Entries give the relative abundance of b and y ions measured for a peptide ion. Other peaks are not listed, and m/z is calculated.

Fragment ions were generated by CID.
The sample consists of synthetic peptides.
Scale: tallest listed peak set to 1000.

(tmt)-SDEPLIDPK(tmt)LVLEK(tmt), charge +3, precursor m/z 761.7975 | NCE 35
[642.936, 1000] [y7++]
[999.520, 490] [b7]
[432.229, 50] [b2]
[561.272, 40] [b3]
[376.276, 30] [y1]
[833.495, 30] [b11++]
[862.060, 30] [y11++]
[926.582, 30] [y12++]
[618.402, 20] [y3]
[700.450, 20] [y8++]
[717.471, 20] [y4]
[884.493, 20] [b6]
[954.558, 20] [b13++]
[505.318, 10] [y2]
[727.419, 10] [b9++]
[771.409, 10] [b5]
[783.961, 10] [b10++]
[830.555, 10] [y5]

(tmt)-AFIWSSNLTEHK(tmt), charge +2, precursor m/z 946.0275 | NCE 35
[1330.695, 1000] [y9]
[1144.616, 870] [y8]
[561.360, 820] [b3]
[448.276, 770] [b2]
[513.335, 760] [y2]
[747.439, 480] [b4]
[376.276, 450] [y1]
[1057.584, 410] [y7]
[1378.720, 380] [b10]
[743.425, 370] [y4]
[834.471, 340] [b5]
[1148.630, 330] [b8]
[856.509, 280] [y5]
[1035.546, 270] [b7]
[970.552, 230] [y6]
[1443.779, 230] [y10]
[301.207, 220] [b1]
[1249.678, 190] [b9]
[1590.848, 190] [y11]
[1515.779, 170] [b11]
[642.377, 160] [y3]
[921.503, 160] [b6]
[795.927, 120] [y11++]
[665.851, 50] [y9++]
[758.393, 50] [b11++]
[572.812, 30] [y8++]
[722.393, 30] [y10++]
[529.296, 10] [y7++]

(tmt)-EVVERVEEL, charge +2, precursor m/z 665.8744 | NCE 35
[535.806, 1000] [b7++]
[600.327, 733] [b8++]
[421.750, 367] [b5++]
[686.392, 333] [b4]
[557.350, 300] [b3]
[645.357, 300] [y5]
[972.536, 300] [y8]
[359.213, 267] [b1]
[458.281, 233] [b2]
[873.468, 200] [y7]
[471.285, 100] [b6++]
[774.399, 67] [y6]

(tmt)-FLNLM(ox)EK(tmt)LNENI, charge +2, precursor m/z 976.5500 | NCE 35
[911.003, 1000] [b11++]
[853.981, 421] [b10++]
[959.572, 274] [y6]
[789.460, 253] [b9++]
[717.450, 221] [b4]
[604.366, 211] [b3]
[377.239, 158] [b1]
[490.323, 158] [b2]
[732.438, 137] [b8++]
[1088.615, 137] [y7]
[675.896, 116] [b7++]
[1462.777, 105] [y10]
[864.485, 84] [b5]
[993.528, 84] [b6]
[1235.650, 84] [y8]
[1463.870, 74] [b8]
[1575.861, 63] [y11]
[1348.734, 53] [y9]
[489.230, 32] [y4]
[788.434, 32] [y11++]
[1350.786, 32] [b7]
[602.314, 21] [y5]
[731.892, 21] [y10++]
[618.329, 11] [y8++]
[1577.913, 11] [b9]

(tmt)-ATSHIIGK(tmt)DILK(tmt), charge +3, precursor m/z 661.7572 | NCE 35
[691.414, 1000] [b9++]
[602.444, 700] [y3]
[747.992, 650] [y9++]
[566.379, 620] [y6++]
[633.900, 460] [b8++]
[622.921, 450] [y7++]
[489.287, 440] [b3]
[842.032, 440] [y11++]
[376.276, 390] [y1]
[804.498, 380] [b11++]
[626.346, 320] [b4]
[679.463, 320] [y8++]
[739.430, 290] [b5]
[717.471, 220] [y4]
[791.508, 220] [y10++]
[852.514, 220] [b6]
[301.207, 150] [b1]
[1131.750, 140] [y6]
[537.868, 110] [y5++]
[402.255, 90] [b2]
[313.677, 60] [b4++]
[1244.834, 60] [y7]
[909.536, 50] [b7]
[370.219, 40] [b5++]
[359.239, 30] [y4++]
[1074.729, 30] [y5]
[1381.820, 20] [b9]
[301.726, 10] [y3++]
[426.761, 10] [b6++]
[455.271, 10] [b7++]

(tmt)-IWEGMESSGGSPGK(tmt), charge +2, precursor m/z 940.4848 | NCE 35
[530.350, 1000] [y3]
[1222.594, 800] [y11]
[658.376, 650] [b3]
[1537.715, 640] [y13]
[905.489, 630] [y8]
[1350.620, 600] [b11]
[1351.636, 580] [y12]
[975.481, 530] [b6]
[818.457, 420] [y7]
[731.425, 350] [y6]
[343.254, 340] [b1]
[1034.532, 320] [y9]
[846.438, 290] [b5]
[529.334, 280] [b2]
[674.403, 240] [y5]
[376.276, 230] [y1]
[715.398, 220] [b4]
[1062.513, 220] [b7]
[1263.588, 180] [b10]
[617.382, 170] [y4]
[1149.545, 140] [b8]
[1165.572, 140] [y10]
[1206.566, 100] [b9]
[1504.694, 90] [b13]
[433.297, 60] [y2]
[769.361, 50] [y13++]
[1447.672, 20] [b12]
[676.322, 10] [y12++]

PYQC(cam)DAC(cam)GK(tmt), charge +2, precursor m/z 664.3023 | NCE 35
[593.328, 1000] [y3]
[433.297, 864] [y2]
[939.423, 758] [y6]
[779.392, 515] [y5]
[615.776, 470] [y8++]
[534.244, 379] [y7++]
[376.276, 333] [y1]
[389.182, 242] [b3]
[549.213, 227] [b4]
[1067.481, 182] [y7]
[895.307, 151] [b7]
[735.277, 136] [b6]
[261.123, 106] [b2]
[390.200, 61] [y5++]
[470.215, 61] [y6++]
[952.329, 30] [b8]
[1230.544, 30] [y8]

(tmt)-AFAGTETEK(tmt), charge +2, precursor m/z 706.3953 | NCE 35
[893.478, 1000] [y6]
[964.515, 990] [y7]
[376.276, 930] [y1]
[606.366, 860] [y3]
[448.276, 790] [b2]
[1111.583, 780] [y8]
[806.425, 680] [b6]
[1036.515, 610] [b8]
[677.382, 580] [b5]
[519.313, 570] [b3]
[301.207, 490] [b1]
[836.456, 350] [y5]
[576.334, 330] [b4]
[505.318, 240] [y2]
[735.409, 230] [y4]
[907.472, 150] [b7]
[447.243, 90] [y6++]
[482.761, 70] [y7++]
[556.295, 50] [y8++]
[418.732, 30] [y5++]

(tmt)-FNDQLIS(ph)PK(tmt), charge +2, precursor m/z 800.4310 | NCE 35
[473.328, 1000] [y2]
[606.308, 410] [b3]
[612.315, 250] [y8++]
[376.276, 160] [y1]
[960.535, 160] [b6]
[753.411, 130] [y4]
[847.451, 110] [b5]
[640.327, 90] [y3]
[377.239, 80] [b1]
[734.367, 80] [b4]
[491.282, 40] [b2]
[1224.586, 30] [b8]
[497.780, 20] [y6++]
[866.495, 20] [y5]
[994.554, 20] [y6]
[1127.534, 20] [b7]
[1223.623, 20] [y8]
[555.294, 10] [y7++]

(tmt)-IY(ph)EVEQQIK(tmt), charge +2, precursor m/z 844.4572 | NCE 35
[376.276, 1000] [y1]
[943.438, 930] [b5]
[1312.639, 820] [b8]
[745.477, 760] [y4]
[1199.555, 620] [b7]
[489.360, 570] [y2]
[1071.496, 540] [b6]
[874.520, 500] [y5]
[715.327, 480] [b3]
[814.395, 480] [b4]
[617.418, 410] [y3]
[973.588, 390] [y6]
[1345.660, 320] [y8]
[343.254, 270] [b1]
[1102.631, 210] [y7]
[586.284, 130] [b2]
[373.242, 20] [y4++]
[673.334, 20] [y8++]

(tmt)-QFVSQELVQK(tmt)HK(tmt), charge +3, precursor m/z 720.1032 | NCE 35
[901.040, 1000] [y11++]
[892.017, 633] [b11++]
[513.335, 612] [y2]
[823.488, 612] [b10++]
[376.276, 510] [y1]
[670.427, 490] [y7++]
[777.972, 490] [y9++]
[605.905, 469] [y6++]
[549.363, 326] [y5++]
[827.506, 326] [y10++]
[604.366, 306] [b3]
[948.499, 286] [b6]
[691.398, 265] [b4]
[358.229, 224] [b1]
[499.829, 224] [y4++]
[505.297, 184] [b2]
[435.800, 163] [y3++]
[870.593, 163] [y3]
[998.651, 163] [y4]
[1061.583, 163] [b7]
[1160.651, 122] [b8]
[819.456, 102] [b5]
[1288.710, 82] [b9]
[734.456, 61] [y8++]
[1097.719, 61] [y5]
[1210.804, 61] [y6]
[1645.968, 41] [b10]

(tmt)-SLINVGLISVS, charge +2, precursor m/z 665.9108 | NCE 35
[1039.671, 1000] [b8]
[926.587, 500] [b7]